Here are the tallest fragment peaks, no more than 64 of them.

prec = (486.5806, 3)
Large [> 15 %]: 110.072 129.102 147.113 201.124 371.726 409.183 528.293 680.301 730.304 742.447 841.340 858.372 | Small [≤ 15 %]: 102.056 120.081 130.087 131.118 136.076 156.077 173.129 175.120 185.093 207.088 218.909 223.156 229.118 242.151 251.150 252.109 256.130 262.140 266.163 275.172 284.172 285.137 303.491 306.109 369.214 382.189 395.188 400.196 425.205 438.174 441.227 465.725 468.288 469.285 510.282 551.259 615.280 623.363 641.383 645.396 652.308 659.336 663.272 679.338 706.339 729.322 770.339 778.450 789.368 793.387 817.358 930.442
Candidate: HNADLEHIPFHK
How sure: high
Monoisotopic mass: 1456.7211 Da
Error: -0.8 ppm
Bond coverage: 8 of 11
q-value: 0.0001
Residues whose order the peaks leave open: H1-N2, A3-D4, P9-F10
Explained peaks: Imm-H 110.072 | b6 680.301 | y4 528.293 | b7²⁺ 409.183 | internal-DL-CO 201.124 | y1-H2O 129.102 | y1 147.113 | b7 817.358 | y2 284.172 | internal-DL 229.118 | y2-H2O 266.163 | y1-NH3 130.087 | b4 438.174 | internal-PFH 382.189 | y4-H2O 510.282 | b2 252.109 | y5 641.383 | b5 551.259 | Imm-E 102.056 | a6 652.308 | b8 930.442 | internal-HI-CO 223.156 | Imm-F 120.081 | b6-NH3 663.272 | b8²⁺ 465.725 | internal-FH 285.137 | a7 789.368 | internal-HI 251.150

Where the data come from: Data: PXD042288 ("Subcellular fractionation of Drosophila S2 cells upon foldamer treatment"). Sample organism: Drosophila melanogaster. The sample: material: cultured cells; medium: Schneider's Drosophila medium; time: 48 h. The protease used was trypsin. Acquired on Q Exactive HF with HCD.